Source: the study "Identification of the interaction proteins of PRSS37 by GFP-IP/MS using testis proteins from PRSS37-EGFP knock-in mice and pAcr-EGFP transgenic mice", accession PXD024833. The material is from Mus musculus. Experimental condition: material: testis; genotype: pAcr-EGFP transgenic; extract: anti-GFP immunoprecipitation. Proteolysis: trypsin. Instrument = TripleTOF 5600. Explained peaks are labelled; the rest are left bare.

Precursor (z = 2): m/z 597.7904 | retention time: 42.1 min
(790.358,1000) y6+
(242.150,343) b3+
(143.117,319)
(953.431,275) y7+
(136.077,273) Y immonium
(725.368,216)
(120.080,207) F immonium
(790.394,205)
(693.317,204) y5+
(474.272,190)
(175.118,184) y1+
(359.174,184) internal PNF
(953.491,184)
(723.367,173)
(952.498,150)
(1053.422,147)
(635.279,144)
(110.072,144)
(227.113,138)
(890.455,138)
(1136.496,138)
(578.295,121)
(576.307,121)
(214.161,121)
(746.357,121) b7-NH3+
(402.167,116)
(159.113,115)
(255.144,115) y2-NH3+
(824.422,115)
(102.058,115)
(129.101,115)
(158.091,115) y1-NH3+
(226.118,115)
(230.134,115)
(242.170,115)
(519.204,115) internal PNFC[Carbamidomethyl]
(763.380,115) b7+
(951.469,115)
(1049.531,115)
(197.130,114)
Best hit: AGLYPNFC[Carbamidomethyl]PR
Assignment confidence: 99%
Formula: C54H79N15O14S
Calculated mass: 1193.5652 Da
Error: +0.9 ppm
Matched intensity: 45%
Bonds covered: 5 of 9
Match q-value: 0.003